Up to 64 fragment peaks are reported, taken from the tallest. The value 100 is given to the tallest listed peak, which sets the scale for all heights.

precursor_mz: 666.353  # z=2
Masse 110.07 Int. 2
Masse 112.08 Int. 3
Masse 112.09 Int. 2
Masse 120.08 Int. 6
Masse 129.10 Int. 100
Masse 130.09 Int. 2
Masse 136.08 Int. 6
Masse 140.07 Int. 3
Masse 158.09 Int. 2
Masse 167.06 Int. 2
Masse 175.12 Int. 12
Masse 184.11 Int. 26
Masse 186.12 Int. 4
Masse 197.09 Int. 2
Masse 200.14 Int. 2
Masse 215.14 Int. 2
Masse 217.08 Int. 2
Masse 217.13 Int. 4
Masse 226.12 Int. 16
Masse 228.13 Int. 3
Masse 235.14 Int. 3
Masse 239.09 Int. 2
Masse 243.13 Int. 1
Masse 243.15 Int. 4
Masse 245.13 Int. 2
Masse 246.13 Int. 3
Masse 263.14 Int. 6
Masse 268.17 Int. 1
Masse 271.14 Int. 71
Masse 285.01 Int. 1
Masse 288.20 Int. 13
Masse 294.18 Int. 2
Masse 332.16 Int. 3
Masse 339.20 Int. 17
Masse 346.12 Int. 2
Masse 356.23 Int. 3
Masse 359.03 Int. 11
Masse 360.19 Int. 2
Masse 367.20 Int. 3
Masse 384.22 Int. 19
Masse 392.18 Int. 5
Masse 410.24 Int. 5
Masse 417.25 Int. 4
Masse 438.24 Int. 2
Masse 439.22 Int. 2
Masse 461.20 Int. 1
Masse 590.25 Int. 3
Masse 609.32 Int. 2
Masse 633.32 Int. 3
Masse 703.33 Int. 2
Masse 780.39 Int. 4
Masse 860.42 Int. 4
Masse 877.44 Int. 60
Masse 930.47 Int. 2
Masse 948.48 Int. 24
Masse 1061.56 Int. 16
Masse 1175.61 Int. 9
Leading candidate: [Carbamidomethyl]-VNLAPFSEELR
Posterior probability: 80%
Not ruled out: nothing close
Precursor neutral mass: 1330.691 Da
Annotation: 112.09 is immonium R-17; 120.08 is immonium F; 129.10 is a(1); 158.09 is y(1)-17; 175.12 is y(1); 200.14 is int. NL-28; 215.14 is int. EL-28; 217.08 is int. SE; 217.13 is int. PF-28; 228.13 is int. NL; 243.13 is int. EL; 243.15 is a(2); 245.13 is int. PF; 271.14 is b(2); 288.20 is y(2); 332.16 is int. PFS; 346.12 is int. SEE; 356.23 is a(3); 367.20 is b(3)-17; 384.22 is b(3); 417.25 is y(3); 438.24 is b(4)-17; 439.22 is y(7)^2; 461.20 is int. PFSE; 590.25 is int. PFSEE; 633.32 is y(5); 703.33 is int. PFSEEL; 780.39 is y(6); 860.42 is y(7)-17; 877.44 is y(7); 930.47 is y(8)-18; 948.48 is y(8); 1061.56 is y(9); 1175.61 is y(10)

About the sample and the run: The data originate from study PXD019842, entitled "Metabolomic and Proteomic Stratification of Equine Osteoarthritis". The sample was taken from Equus caballus. Recorded for this sample: material: synovial fluid; extract: ProteoMiner depleted. Digestion: trypsin. The data come from Q Exactive.